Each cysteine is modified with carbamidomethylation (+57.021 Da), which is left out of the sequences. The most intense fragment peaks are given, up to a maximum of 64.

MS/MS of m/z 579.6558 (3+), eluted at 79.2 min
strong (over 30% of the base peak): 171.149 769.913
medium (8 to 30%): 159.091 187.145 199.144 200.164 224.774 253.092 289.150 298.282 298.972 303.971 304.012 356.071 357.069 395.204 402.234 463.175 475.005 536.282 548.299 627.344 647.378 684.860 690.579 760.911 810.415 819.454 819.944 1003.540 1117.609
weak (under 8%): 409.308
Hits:
- VVGIDHIDQLVQSSVK	90%
Elemental formula: C76H129N21O25 | Share of listed intensity explained: 58% | Backbone bonds with an ion: 7 of 15 | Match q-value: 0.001 | Organism: Danio rerio | Observed mass: 1735.946 Da | Order not shown by the fragments: G3-I4, H6-I7, D8-L10, Q12-K16
Labelled peaks:
mz,ion
769.913,y14²⁺
171.149,a2
1003.540,y9
199.144,b2
819.454,y15²⁺
402.234,y4-H2O
627.344,y11²⁺
647.378,y6
684.860,y12²⁺
253.092,int(DH)
760.911,y14-H2O²⁺
548.299,y5

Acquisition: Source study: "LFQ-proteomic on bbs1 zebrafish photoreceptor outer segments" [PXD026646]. The sample is from Danio rerio. Cleaved with trypsin. Peptides were fragmented with HCD and the spectra were recorded on Q Exactive HF.